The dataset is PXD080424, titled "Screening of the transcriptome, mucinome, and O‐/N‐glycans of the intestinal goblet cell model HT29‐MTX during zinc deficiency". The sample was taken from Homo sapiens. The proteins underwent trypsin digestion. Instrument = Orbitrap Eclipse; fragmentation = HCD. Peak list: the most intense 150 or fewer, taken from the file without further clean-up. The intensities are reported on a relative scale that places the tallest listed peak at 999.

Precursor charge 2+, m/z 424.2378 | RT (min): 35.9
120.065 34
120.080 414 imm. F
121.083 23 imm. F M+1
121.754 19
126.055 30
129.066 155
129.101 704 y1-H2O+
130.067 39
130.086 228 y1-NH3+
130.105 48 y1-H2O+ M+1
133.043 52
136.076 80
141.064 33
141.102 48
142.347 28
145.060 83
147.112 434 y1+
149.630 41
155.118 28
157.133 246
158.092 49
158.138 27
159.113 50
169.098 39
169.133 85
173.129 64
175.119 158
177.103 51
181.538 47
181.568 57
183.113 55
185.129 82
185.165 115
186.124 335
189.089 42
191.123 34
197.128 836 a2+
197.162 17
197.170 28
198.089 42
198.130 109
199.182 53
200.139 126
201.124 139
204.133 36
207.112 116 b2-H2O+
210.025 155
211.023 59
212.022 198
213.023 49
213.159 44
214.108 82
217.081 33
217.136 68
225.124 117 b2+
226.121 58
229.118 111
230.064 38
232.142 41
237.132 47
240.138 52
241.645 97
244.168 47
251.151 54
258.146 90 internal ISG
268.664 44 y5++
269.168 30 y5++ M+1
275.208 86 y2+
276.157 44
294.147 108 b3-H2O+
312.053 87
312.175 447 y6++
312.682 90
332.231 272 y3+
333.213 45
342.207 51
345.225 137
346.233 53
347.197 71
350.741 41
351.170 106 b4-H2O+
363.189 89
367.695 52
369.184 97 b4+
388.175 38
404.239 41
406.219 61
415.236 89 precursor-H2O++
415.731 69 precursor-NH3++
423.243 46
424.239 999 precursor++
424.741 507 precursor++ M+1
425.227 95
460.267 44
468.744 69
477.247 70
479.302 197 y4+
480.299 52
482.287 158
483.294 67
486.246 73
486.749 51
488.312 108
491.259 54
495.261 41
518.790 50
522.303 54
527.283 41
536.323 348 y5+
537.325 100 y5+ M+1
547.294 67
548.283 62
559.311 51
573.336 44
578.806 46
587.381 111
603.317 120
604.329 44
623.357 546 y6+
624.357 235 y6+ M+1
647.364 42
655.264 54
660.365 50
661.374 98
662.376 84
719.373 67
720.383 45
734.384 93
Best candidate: [Gln->pyro-Glu]-QISGFGKK [0.99]
Monoisotopic mass: 846.4600 Da | Intensity explained: 51% | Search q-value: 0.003 | From protein: Membrane cofactor protein (CD46, P15529) | Residues: 238-245